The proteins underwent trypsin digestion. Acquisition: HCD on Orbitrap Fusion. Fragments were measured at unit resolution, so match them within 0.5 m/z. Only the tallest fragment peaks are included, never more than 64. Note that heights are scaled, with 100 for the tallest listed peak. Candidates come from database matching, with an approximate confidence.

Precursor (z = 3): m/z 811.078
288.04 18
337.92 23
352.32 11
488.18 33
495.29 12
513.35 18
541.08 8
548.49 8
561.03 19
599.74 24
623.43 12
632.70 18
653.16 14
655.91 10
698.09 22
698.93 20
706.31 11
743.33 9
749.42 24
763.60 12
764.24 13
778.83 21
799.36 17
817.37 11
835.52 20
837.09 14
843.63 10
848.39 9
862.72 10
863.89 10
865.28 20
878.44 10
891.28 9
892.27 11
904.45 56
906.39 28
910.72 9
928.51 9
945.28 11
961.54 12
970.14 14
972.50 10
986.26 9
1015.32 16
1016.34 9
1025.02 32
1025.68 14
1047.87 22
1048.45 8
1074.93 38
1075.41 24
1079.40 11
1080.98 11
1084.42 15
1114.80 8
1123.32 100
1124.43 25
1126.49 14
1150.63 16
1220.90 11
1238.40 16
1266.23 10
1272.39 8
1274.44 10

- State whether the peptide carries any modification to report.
  No modifications to list.

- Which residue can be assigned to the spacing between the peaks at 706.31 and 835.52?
  A difference of 129.21 is observed; it matches glutamate (E), residue mass 129.04.

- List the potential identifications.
  1) WPVQLREPSTSEDAEFASILR (99%)

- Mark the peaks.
  288.04: y2
488.18: y4
706.31: y6
835.52: y7
906.39: y8
1150.63: y10
904.45: y16(2+)
1025.02: y18(2+)
1074.93: y19(2+)
1123.32: y20(2+)
763.60: b13(2+)
972.50: b17(2+)
1075.41: b9-18
817.37: y7-18 or y15-18(2+)

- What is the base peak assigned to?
  At m/z 1123.32: y20(2+), corresponding to the last 20 residues (PVQLREPSTSEDAEFASILR), charge 2+.

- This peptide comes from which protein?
  Retinal-binding protein (TOPTELOMERE.1, F4K7W6), residues 93 to 113; number of other genes with the same peptide: 3.

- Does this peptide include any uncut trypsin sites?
  1, C-terminal to R6.